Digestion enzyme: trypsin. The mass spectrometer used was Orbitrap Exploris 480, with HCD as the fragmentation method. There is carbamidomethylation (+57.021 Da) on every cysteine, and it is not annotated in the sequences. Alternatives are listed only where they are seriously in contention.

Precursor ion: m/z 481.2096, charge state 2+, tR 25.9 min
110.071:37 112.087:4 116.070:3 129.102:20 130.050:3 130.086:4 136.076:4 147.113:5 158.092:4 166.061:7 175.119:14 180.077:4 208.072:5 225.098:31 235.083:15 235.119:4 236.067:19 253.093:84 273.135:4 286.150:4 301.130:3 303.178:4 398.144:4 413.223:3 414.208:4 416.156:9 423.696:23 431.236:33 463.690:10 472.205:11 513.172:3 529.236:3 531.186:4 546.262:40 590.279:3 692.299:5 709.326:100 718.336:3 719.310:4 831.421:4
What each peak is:
110.071  immonium H
112.087  immonium R-NH3
136.076  immonium Y
158.092  y1-NH3
175.119  y1
225.098  a2
235.083  b2-H2O
253.093  b2
273.135  internal HY-CO
286.150  y2-NH3
301.130  internal HY
303.178  y2
398.144  b3-H2O
413.223  y3-H2O
414.208  y3-NH3
416.156  b3
423.696  y6++
431.236  y3
472.205  p-H2O++
513.172  b4-H2O
529.236  y4-NH3
531.186  b4
546.262  y4
692.299  y5-NH3
709.326  y5
Suggested sequence: DHYDQQR [high, 99%]
Mods: none | Molecular formula: C39H56N14O15 | Monoisotopic mass: 960.4050 Da | Bonds covered: 6 of 6 | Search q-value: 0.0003 | Neutral mass: 960.405 Da